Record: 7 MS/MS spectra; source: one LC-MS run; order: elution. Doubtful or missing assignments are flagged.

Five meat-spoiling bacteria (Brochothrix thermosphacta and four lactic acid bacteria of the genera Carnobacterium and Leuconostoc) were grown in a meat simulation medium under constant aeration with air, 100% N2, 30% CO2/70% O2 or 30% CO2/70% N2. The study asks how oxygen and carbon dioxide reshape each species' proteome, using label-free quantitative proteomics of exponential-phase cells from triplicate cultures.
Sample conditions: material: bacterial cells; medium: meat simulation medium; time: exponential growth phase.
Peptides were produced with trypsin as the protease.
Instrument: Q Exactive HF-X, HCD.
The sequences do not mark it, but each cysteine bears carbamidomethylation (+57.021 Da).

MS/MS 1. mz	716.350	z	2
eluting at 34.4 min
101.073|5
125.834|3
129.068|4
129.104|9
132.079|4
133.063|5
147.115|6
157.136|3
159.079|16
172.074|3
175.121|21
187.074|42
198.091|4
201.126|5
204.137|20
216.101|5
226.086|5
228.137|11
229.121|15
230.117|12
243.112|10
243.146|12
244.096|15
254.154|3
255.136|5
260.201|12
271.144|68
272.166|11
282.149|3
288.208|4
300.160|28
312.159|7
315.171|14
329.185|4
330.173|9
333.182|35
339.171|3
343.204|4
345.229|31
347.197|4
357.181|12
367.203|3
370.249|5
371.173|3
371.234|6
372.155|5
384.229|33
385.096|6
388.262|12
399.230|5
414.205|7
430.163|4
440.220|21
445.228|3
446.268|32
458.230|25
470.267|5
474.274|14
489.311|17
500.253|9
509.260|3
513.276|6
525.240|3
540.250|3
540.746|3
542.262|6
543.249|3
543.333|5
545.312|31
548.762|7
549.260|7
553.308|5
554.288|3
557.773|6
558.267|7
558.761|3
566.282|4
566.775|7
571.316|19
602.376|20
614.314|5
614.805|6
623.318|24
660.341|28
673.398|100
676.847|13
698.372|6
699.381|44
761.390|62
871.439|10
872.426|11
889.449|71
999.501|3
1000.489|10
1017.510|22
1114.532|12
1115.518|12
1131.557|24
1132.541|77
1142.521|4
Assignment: DAIN[+0.9840]QQTDAEGLR (95%)
Source protein: Tyrosine--tRNA ligase (tyrS, A0A2R8A3N8)
Order taken from the database: D1-A2
What each peak is: imm Q = 101.07, a2 = 159.08, y1 = 175.12, b2 = 187.07, int(IN[+0.9840]-CO) = 201.13, int(N[+0.9840]Q-CO) = 216.10, int(IN[+0.9840]) = 229.12, int(QT) = 230.12, int(N[+0.9840]Q) = 244.10, a3 = 272.17, b3-H2O = 282.15, y2 = 288.21, b3 = 300.16, y3 = 345.23, int(IN[+0.9840]Q) = 357.18, int(N[+0.9840]QQ) = 372.16, y8++ = 445.23, y4 = 474.27, y9-H2O++ = 500.25, y9++ = 509.26, b5-H2O = 525.24, b5 = 543.25, y5 = 545.31, y10-H2O++ = 557.77, y10++ = 566.78, y11-H2O++ = 614.31, y11-NH3++ = 614.81, y11++ = 623.32, y6 = 660.34, y7 = 761.39, y8-H2O = 871.44, y8-NH3 = 872.43, y8 = 889.45, y9-H2O = 999.50, y9-NH3 = 1000.49, y9 = 1017.51, y10-H2O = 1114.53, y10-NH3 = 1115.52, y10 = 1132.54

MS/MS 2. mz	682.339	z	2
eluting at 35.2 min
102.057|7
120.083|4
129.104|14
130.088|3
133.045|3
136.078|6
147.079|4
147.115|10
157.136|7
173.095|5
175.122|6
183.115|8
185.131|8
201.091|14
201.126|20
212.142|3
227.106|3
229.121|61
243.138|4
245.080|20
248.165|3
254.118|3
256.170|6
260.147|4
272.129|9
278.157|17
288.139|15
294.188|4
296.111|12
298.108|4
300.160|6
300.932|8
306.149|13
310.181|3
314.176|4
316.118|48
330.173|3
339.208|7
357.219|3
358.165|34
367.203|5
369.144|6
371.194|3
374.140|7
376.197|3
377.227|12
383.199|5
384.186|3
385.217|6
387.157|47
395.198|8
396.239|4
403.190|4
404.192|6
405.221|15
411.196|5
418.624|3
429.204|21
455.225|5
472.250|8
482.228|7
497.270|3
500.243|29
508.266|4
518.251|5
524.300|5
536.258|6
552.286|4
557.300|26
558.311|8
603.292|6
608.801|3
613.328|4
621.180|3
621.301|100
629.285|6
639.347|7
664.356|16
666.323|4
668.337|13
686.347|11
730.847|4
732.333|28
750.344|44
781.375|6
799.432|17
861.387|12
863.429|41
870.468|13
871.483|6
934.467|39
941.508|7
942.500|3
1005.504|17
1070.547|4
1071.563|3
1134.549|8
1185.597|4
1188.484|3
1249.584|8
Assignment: IDEAAIEPEM[+15.9949]TK as its M+1 isotope (99%)
Source protein: Replication initiation control protein YabA (yabA, A0A2R8A3D8)
Order taken from the database: P8-E9
What each peak is: imm E = 102.06, y1-H2O = 129.10, y1-NH3 = 130.09, y1 = 147.12, int(AI-CO) = 157.14, int(EA-CO) = 173.10, int(AI) = 185.13, int(EA) = 201.09, a2 = 201.13, int(EP) = 227.11, b2 = 229.12, int(IE) = 243.14, int(DE) = 245.08, y2 = 248.17, int(EAA-H2O) = 254.12, int(AAI) = 256.17, int(EAA) = 272.13, int(DEA-H2O) = 298.11, int(AIE) = 314.18, int(DEA) = 316.12, a3 = 330.17, b3 = 358.17, int(PEM[+15.9949]) = 374.14, int(DEAA) = 387.16, y3 = 395.20, b4-H2O = 411.20, b4 = 429.20, a5 = 472.25, b5-H2O = 482.23, b5 = 500.24, y5-CH4SO = 557.30, y5-H2O = 603.29, b6 = 613.33, y5 = 621.30, y6-CH4SO = 686.35, y6-H2O = 732.33, y6 = 750.34, y7-CH4SO = 799.43, y7 = 863.43, y8-CH4SO = 870.47, y8 = 934.47, y9-CH4SO = 941.51, y9 = 1005.50, y10-CH4SO = 1070.55, y10 = 1134.55, y11 = 1249.58

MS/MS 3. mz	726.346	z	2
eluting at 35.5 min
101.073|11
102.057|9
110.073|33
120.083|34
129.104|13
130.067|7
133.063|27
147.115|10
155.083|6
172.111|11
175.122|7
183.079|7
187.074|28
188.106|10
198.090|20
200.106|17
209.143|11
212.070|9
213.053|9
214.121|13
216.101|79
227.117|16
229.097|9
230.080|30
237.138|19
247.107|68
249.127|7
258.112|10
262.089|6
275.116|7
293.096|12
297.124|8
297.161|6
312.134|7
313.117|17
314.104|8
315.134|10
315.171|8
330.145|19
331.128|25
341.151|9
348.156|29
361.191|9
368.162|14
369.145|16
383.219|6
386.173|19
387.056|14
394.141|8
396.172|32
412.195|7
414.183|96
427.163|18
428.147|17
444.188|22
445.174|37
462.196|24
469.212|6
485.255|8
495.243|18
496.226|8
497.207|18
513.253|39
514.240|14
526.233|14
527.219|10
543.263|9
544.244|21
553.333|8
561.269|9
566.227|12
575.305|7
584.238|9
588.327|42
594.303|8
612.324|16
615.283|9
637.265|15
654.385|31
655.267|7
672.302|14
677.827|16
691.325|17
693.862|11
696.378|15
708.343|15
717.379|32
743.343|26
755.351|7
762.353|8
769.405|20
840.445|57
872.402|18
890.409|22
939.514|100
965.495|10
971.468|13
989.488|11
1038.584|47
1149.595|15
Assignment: QAGEQSAAFVNTNN as its M+1 isotope (99%)
Source protein: Flavocytochrome c (CKN69_03050, A0A5F0MG62)
Order taken from the database: Q1-A2, G3-E4, Q5-A7
What each peak is: a1 = 101.07, imm E = 102.06, imm F = 120.08, y1 = 133.06, a2 = 172.11, b2-NH3 = 183.08, b2 = 200.11, y2-H2O = 229.10, y2-NH3 = 230.08, y2 = 247.11, int(AGE) = 258.11, int(GEQ-H2O) = 297.12, int(VNT-H2O) = 297.16, int(GEQ) = 315.13, int(VNT) = 315.17, y3-H2O = 330.15, y3-NH3 = 331.13, y3 = 348.16, int(FVN) = 361.19, b4-H2O = 368.16, b4-NH3 = 369.15, b4 = 386.17, y4-H2O = 444.19, y4-NH3 = 445.17, y4 = 462.20, b5-H2O = 496.23, b5-NH3 = 497.21, y5-H2O = 543.26, y5-NH3 = 544.24, y5 = 561.27, b6-NH3 = 584.24, b7 = 672.30, y6 = 708.34, b8 = 743.34, y7-NH3 = 762.35, b9-H2O = 872.40, b9 = 890.41, b10-H2O = 971.47, b10 = 989.49

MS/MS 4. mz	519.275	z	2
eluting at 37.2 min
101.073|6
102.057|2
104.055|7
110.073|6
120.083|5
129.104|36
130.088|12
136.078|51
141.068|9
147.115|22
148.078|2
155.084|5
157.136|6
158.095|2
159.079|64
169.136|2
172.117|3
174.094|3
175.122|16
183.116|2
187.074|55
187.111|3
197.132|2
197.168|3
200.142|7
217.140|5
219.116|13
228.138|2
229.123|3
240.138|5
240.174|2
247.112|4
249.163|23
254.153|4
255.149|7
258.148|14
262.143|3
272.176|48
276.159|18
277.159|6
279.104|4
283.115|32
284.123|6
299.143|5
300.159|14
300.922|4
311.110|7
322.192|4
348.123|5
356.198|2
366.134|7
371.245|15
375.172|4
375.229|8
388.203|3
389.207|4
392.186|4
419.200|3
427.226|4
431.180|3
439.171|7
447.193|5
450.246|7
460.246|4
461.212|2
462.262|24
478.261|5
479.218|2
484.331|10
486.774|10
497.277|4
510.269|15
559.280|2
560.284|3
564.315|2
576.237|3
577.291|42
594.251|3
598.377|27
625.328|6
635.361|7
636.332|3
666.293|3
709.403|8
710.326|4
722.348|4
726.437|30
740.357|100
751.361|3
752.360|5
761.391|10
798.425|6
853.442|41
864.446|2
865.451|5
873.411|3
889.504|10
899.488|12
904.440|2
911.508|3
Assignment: M[+15.9949]YQNLVPR as its M+1 isotope (99%)
Source protein: Peptidase T (pepT, A0A2R8A0R2)
Order taken from the database: none
What each peak is: imm Q = 101.07, imm M = 104.06, imm Y = 136.08, y1-NH3 = 158.10, y1 = 175.12, b2-CH4SO = 247.11, y2-NH3 = 255.15, y2 = 272.18, a2 = 283.12, b2 = 311.11, int(QNL) = 356.20, y3 = 371.25, b3-CH4SO = 375.17, b3 = 439.17, y4 = 484.33, precursor-CH4SO++ = 486.77, y5 = 598.38, y6-NH3 = 709.40, y6 = 726.44, b7-CH4SO = 798.43, y7 = 889.50

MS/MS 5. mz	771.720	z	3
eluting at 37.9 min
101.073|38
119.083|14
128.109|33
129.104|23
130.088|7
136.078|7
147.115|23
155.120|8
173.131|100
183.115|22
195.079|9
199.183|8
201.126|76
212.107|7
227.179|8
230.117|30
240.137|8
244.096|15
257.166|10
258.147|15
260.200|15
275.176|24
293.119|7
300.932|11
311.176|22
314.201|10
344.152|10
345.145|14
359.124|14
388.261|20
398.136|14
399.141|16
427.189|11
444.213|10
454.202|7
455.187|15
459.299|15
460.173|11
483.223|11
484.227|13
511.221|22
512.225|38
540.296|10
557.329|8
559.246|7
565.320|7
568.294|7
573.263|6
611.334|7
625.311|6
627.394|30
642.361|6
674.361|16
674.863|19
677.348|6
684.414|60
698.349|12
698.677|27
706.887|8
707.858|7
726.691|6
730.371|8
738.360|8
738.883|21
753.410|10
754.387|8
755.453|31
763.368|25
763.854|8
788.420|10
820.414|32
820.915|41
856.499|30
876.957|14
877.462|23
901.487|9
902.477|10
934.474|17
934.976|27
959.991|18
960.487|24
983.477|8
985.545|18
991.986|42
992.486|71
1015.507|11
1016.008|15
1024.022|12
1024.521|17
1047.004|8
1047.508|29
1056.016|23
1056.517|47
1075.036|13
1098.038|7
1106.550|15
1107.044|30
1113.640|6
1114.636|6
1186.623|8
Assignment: VTQDDLYESM[+15.9949]KETAGPAALQK as its M+2 isotope (99%)
Source protein: Foldase protein PrsA (prsA, A0A2R7ZZU4)
Order taken from the database: S9-M10, P16-A17
What each peak is: imm Q = 101.07, y1-H2O = 129.10, y1-NH3 = 130.09, imm Y = 136.08, y1 = 147.12, a2 = 173.13, b2-H2O = 183.12, b2 = 201.13, int(TQ-H2O) = 212.11, int(TQ) = 230.12, int(PAA) = 240.14, int(QD) = 244.10, y2-H2O = 257.17, y2-NH3 = 258.15, y2 = 275.18, int(YE) = 293.12, b3-H2O = 311.18, y6++ = 314.20, int(DDL) = 344.15, int(TQD) = 345.15, int(QDD) = 359.12, y3 = 388.26, b4-NH3 = 427.19, b4 = 444.21, y4 = 459.30, int(TQDD) = 460.17, y11++ = 557.33, b5 = 559.25, y6 = 627.39, y13-CH4SO++ = 642.36, y13++ = 674.36, y13++ iso1 = 674.86, y7 = 684.41, y14-CH4SO++ = 706.89, y14-NH3++ = 730.37, y14++ = 738.88, y8 = 755.45, y15-CH4SO++ = 788.42, y15++ = 820.41, y15++ iso1 = 820.92, y9 = 856.50, y16++ = 876.96, y16++ iso1 = 877.46, y17-CH4SO++ = 902.48, y17++ = 934.47, y17++ iso1 = 934.98, y18-CH4SO++ = 959.99, y18-CH4SO++ iso1 = 960.49, y18-NH3++ = 983.48, y10 = 985.55, y18++ = 991.99, y18++ iso1 = 992.49, y19-CH4SO++ = 1024.02, y19-CH4SO++ iso1 = 1024.52, y19-H2O++ = 1047.00, y19-NH3++ = 1047.51, y19++ = 1056.02, y19++ iso1 = 1056.52, y20-NH3++ = 1098.04, y20++ = 1106.55, y20++ iso1 = 1107.04, y11 = 1113.64, y11 iso1 = 1114.64

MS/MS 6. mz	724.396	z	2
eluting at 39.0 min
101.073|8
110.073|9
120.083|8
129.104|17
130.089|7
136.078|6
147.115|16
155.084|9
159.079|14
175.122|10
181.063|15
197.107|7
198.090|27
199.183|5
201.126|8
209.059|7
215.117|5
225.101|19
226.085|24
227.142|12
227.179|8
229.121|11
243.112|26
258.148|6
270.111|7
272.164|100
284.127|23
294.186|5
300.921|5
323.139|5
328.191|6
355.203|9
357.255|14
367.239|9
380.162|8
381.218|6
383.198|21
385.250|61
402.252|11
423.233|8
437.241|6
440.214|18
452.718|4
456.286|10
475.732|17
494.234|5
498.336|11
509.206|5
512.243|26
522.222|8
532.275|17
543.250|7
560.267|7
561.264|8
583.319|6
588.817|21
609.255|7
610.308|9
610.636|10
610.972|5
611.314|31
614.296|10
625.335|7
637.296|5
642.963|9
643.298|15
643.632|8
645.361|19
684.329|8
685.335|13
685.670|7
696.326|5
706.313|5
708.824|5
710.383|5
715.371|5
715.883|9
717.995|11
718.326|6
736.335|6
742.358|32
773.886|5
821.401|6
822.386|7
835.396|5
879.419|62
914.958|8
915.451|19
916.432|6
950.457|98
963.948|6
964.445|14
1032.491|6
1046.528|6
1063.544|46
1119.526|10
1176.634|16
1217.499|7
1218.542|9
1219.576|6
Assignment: SALLIAHQD[-18.0106]DINR (45%); alternatively SALLIAHQDD[-18.0106]INR (45%)
What each peak is (best match): imm Q = 101.07, imm H = 110.07, b2 = 159.08, y1 = 175.12, int(QD[-18.0106]-CO) = 198.09, int(LL-CO) = 199.18, int(DI-CO) = 201.13, int(QD[-18.0106]) = 226.09, int(LL) = 227.18, int(DI) = 229.12, b3 = 272.16, a4 = 357.26, b4-H2O = 367.24, b4 = 385.25, y3 = 402.25, y7++ = 440.21, y8++ = 475.73, b5 = 498.34, y9++ = 532.28, y10++ = 588.82, y5 = 614.30, y11++ = 645.36, precursor-NH3++ = 715.88, y6 = 742.36, y7 = 879.42, y8 = 950.46, y9 = 1063.54, y10 = 1176.63

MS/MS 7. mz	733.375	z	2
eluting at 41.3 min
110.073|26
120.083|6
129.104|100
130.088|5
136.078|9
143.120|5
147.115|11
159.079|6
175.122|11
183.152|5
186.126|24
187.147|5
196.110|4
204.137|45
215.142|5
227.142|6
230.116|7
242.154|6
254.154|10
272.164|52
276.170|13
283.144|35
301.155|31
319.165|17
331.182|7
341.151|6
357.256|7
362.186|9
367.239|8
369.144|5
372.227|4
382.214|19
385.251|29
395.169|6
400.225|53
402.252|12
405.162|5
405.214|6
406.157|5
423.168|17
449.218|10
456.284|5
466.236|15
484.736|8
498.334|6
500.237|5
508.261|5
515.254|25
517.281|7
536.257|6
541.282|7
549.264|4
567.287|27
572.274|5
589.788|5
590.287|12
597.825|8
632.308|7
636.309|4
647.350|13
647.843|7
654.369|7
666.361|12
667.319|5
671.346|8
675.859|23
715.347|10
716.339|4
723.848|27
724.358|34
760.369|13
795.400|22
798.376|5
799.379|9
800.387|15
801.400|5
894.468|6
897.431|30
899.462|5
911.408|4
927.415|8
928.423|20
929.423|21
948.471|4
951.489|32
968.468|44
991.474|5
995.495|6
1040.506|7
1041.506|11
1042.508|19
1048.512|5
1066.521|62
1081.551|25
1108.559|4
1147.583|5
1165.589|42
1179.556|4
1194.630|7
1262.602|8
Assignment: DGKVN[+0.9840]GVEVTFDGK (99%)
Order taken from the database: none
What each peak is: imm F = 120.08, y1-H2O = 129.10, y1-NH3 = 130.09, y1 = 147.12, y2-H2O = 186.13, y2 = 204.14, b3-H2O = 283.14, b3 = 301.16, y3 = 319.17, a4 = 372.23, b4-H2O = 382.21, b4 = 400.23, y4 = 466.24, b5 = 515.25, y5 = 567.29, b6 = 572.27, y12++ = 647.35, y6 = 666.36, b7 = 671.35, y13++ = 675.86, y7 = 795.40, b8 = 800.39, y8 = 894.47, b9 = 899.46, y9 = 951.49, y10-H2O = 1048.51, y10 = 1066.52, b11 = 1147.58, y11 = 1165.59, b12 = 1262.60